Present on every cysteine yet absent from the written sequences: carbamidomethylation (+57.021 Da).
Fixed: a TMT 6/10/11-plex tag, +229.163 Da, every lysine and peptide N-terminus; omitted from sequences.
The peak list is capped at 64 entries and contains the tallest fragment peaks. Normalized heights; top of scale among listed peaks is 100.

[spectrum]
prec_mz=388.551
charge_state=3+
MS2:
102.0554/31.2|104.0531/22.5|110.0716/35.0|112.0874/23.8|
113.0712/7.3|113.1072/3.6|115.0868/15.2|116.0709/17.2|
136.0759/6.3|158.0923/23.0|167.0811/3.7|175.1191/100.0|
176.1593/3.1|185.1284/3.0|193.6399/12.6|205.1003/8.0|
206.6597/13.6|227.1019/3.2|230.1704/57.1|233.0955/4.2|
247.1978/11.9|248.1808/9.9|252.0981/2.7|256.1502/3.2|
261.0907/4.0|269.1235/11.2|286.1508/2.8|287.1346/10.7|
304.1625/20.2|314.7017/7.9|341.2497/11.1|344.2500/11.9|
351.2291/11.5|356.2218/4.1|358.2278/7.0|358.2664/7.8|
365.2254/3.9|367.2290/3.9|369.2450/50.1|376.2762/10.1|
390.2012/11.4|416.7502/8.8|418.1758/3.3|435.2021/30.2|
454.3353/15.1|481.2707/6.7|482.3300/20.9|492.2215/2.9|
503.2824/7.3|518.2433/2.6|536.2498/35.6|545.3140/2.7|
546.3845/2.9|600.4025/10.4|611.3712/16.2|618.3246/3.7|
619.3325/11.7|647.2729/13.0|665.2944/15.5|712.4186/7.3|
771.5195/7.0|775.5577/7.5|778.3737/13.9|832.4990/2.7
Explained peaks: 102.0554: imm(E), 104.0531: imm(M), 112.0874: imm(R-NH3), 158.0923: y1-NH3, 175.1191: y1, 193.6399: b1^2+, 205.1003: TM-CO internal, 230.1704: intact tag, 233.0955: TM internal, 261.0907: ME internal, 286.1508: y2-H2O, 287.1346: y2-NH3, 304.1625: y2, 314.7017: b3^2+, 356.2218: b4-H2O^2+, 365.2254: b4^2+, 418.1758: y3-NH3, 435.2021: y3, 482.3300: b2-NH3, 518.2433: y4-H2O, 536.2498: y4, 600.4025: a3, 611.3712: b3-NH3, 647.2729: y5-H2O, 665.2944: y5, 712.4186: b4-NH3, 778.3737: y6
Leading candidate: RLETMER
Probability: 99%
PTMs: only the fixed ones; Formula: C45[13C]4H87N14[15N]O15S; Monoisotopic mass: 1162.6331 Da; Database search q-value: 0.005; Protein match: Isoform 4 of Citron Rho-interacting kinase (CIT, O14578-4); Observed mass: 1162.631 Da; Residues the ladder does not order: none

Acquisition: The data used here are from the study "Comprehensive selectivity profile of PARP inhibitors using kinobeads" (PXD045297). This sample is of Homo sapiens origin. The sample: material: lysate mix of HEK293, K-562, HepG2 cells and placenta; method: kinobeads pull-down, TMT labelled. The proteins underwent trypsin digestion.